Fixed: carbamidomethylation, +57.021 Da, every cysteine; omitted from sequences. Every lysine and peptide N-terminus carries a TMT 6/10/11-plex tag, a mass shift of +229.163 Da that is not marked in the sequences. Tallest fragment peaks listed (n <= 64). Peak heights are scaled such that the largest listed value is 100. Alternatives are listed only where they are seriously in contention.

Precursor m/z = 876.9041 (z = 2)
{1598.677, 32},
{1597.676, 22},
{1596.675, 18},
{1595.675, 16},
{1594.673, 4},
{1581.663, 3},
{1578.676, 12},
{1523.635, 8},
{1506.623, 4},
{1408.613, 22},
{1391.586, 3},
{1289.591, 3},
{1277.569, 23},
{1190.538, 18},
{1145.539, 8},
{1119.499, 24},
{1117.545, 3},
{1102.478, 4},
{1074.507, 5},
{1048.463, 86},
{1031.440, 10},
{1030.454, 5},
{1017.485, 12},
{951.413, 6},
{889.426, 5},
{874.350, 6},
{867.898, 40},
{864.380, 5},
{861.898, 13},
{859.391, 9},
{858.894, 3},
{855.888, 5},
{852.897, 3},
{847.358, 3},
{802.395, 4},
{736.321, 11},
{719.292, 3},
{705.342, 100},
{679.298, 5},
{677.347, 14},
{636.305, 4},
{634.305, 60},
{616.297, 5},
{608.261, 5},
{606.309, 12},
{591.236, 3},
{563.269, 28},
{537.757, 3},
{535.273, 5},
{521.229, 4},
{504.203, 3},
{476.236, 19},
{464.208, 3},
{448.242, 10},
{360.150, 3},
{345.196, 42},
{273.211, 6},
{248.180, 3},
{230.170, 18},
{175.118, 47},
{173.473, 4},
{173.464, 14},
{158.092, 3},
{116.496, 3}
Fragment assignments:
- b5, 705.342
- y11, 1048.463
- b4, 634.305
- y1, 175.118
- b1, 345.196
- prec-H2O(2+), 867.898
- b3, 563.269
- y12, 1119.499
- y14, 1277.569
- y15, 1408.613
- b2, 476.236
- y13, 1190.538
- tag ion, 230.170
- a5, 677.347
- a4, 606.309
- b8, 1017.485
- b15, 1578.676
- y8, 736.321
- y11-NH3, 1031.440
- a2, 448.242
- b10, 1145.539
- y10, 951.413
- b4-H2O, 616.297
- b7, 889.426
- a3, 535.273
- y7, 679.298
- b9, 1074.507
- y11-H2O, 1030.454
- y6, 608.261
- y9, 864.380
- b6, 802.395
- y5, 521.229
- y12-NH3, 1102.478
- a10, 1117.545
- y6-NH3, 591.236
- y4, 464.208
- y1-NH3, 158.092
- y3-NH3, 360.150
- y5-NH3, 504.203
- y15-NH3, 1391.586
- b12, 1289.591
- y8-NH3, 719.292
- y9-NH3, 847.358
Candidates:
1. DMSAAPSQGASGSSDR (very high, 99%)
Mods: only the fixed ones
Calculated mass: 1751.7947 Da
Mass error: -0.6 ppm
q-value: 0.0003
From protein: C3H1-type domain-containing protein (CTHT_0009160, G0S088)
Location: 598-613
Organism: Chaetomium thermophilum
Precursor neutral mass: 1751.794 Da

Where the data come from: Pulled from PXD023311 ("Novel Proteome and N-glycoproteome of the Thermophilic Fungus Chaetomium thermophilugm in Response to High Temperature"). Sample organism: Thermochaetoides thermophila. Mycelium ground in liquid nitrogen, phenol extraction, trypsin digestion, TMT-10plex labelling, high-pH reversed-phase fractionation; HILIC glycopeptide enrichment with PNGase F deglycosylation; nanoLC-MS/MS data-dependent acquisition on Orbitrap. Sample conditions: strain: CGMCC 3.17990; material: mycelium; medium: CCM medium; time: 3 days growth; temperature: 30, 50 and 55 °C mixed in one TMT set; fraction: 4. The proteins had been digested by trypsin. Spectra were acquired by HCD fragmentation; the instrument was Q Exactive Plus.